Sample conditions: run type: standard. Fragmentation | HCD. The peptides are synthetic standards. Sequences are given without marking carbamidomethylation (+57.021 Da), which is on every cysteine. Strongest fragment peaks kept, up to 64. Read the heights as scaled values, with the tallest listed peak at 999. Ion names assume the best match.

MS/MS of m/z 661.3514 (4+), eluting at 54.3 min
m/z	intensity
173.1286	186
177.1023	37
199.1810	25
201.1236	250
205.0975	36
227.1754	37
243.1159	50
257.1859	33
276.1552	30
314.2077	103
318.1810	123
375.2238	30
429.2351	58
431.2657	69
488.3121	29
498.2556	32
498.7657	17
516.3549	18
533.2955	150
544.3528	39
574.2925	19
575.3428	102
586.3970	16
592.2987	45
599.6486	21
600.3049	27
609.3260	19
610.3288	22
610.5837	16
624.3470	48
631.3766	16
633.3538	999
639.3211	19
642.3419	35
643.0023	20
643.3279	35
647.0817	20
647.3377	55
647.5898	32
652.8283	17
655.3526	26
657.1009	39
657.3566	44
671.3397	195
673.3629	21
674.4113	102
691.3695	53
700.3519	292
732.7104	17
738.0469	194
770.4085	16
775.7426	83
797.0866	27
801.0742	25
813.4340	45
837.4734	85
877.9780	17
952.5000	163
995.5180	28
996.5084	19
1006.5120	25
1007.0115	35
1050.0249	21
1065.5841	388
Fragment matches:
| m/z | ion |
|---|---|
| 995.5180 | y7 |
| 498.2556 | y7²⁺ |
| 1006.5120 | y17²⁺ |
| 671.3397 | y17³⁺ |
| 1050.0249 | y18²⁺ +S |
| 700.3519 | y18³⁺ |
| 738.0469 | y19³⁺ +L |
| 775.7426 | y20³⁺ +L |
| 813.4340 | y21³⁺ +L |
| 610.3288 | y21⁴⁺ |
| 205.0975 | b2 +GF |
| 318.1810 | b3 +L |
| 431.2657 | b4 +L |
| 544.3528 | b5 +L |
| 631.3766 | b6 +S |
| 177.1023 | a2 |
| 516.3549 | a5 |
| 657.1009 | precursor-NH3⁴⁺ |
| 314.2077 | int. LLS |
| 610.5837 | y21⁴⁺+i |
| 657.3566 | precursor-NH3⁴⁺+i |
| 1007.0115 | y17²⁺+i |
Likeliest peptide: GFLLLSPTSSNASKLMPYYLFHR [90%]
Formula: C124H188N30O32S
Mass error: +1.4 ppm
Matched intensity: 31%
Bond coverage: 6 of 22
Order taken from the database: G1-F2, P7-M16, P17-R23